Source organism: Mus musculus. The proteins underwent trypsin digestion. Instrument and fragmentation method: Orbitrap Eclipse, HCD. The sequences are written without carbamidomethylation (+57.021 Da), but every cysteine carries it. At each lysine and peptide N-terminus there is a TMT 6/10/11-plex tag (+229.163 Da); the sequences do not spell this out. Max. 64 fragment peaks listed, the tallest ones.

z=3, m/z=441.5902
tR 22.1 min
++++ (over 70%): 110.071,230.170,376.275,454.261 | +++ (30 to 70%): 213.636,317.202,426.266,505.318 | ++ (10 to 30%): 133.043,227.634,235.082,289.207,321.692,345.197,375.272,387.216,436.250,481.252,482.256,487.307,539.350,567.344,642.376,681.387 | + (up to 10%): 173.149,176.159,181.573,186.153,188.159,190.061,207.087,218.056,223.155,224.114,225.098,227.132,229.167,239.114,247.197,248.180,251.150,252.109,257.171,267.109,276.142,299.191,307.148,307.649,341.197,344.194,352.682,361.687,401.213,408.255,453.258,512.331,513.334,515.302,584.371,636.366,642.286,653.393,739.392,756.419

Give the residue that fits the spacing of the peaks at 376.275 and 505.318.
gap=129.043; residue=glutamate (E); residue mass=129.043

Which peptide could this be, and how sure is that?
  SHLNHEK (very strong)

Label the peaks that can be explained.
imm H (110.071) | internal-HL-28 (223.155) | internal-NH-28 (224.114) | b2(2+) (227.634) | whole tag (230.170) | internal-HE-28 (239.114) | internal-HL (251.150) | internal-NH (252.109) | internal-HE (267.109) | a1 (289.207) | b1 (317.202) | y3(2+) (321.692) | b4(2+) (341.197) | y1 (376.275) | b5-17(2+) (401.213) | a2 (426.266) | b2-18 (436.250) | b2 (454.261) | y2-18 (487.307) | y2 (505.318) | a3 (539.350) | b3 (567.344) | y3 (642.376) | a4 (653.393) | b4 (681.387) | y4-17 (739.392) | y4 (756.419)

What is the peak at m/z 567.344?
The peak at m/z 567.344 belongs to b3, i.e. the first 3 residues (SHL), charge 1+.